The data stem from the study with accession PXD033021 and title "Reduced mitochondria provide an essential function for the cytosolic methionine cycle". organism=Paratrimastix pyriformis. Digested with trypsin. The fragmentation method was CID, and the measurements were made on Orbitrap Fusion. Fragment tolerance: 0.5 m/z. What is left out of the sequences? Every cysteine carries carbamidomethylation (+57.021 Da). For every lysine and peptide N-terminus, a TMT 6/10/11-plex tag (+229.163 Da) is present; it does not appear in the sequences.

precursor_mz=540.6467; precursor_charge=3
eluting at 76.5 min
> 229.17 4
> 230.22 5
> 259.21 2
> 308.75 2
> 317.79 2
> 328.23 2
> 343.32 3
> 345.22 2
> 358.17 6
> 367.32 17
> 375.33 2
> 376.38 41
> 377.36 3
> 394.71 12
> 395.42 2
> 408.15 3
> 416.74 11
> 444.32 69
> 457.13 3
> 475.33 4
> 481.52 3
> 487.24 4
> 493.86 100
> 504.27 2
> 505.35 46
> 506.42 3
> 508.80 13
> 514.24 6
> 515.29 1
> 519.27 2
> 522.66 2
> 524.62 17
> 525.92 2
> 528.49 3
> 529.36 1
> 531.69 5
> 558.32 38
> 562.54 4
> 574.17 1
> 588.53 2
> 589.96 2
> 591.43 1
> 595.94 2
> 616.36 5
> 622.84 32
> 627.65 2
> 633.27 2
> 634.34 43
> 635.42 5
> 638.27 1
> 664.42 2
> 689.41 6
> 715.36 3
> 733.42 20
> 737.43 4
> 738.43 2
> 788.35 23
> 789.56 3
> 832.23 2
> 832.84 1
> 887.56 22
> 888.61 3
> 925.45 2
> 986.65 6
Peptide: ATSEAVVVEEK (confidence 99%)
Mods: only the fixed ones; Chemical formula: C65[13C]8H124N14[15N]2O24; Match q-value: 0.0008; Protein match: Chaperonin 60 (PAPYR_10635, B0F464); Protein positions: 535-545; Organism: Paratrimastix pyriformis; Measured neutral mass: 1618.918 Da; Peptide ends: one end was not made by the enzyme; Residues whose order the peaks leave open: A1-A5
Annotation:
b8²⁺ 493.86
b7²⁺ 444.32
y2 505.35
y3 634.34
y1 376.38
b9²⁺ 558.32
b10²⁺ 622.84
b6 788.35
b7 887.56
y4 733.42
y4²⁺ 367.32
b6²⁺ 394.71
y5²⁺ 416.74
b8 986.65
b5 689.41
y3+i 635.42
y3-H2O 616.36
y2+i 506.42
y1+i 377.36
b7+i 888.61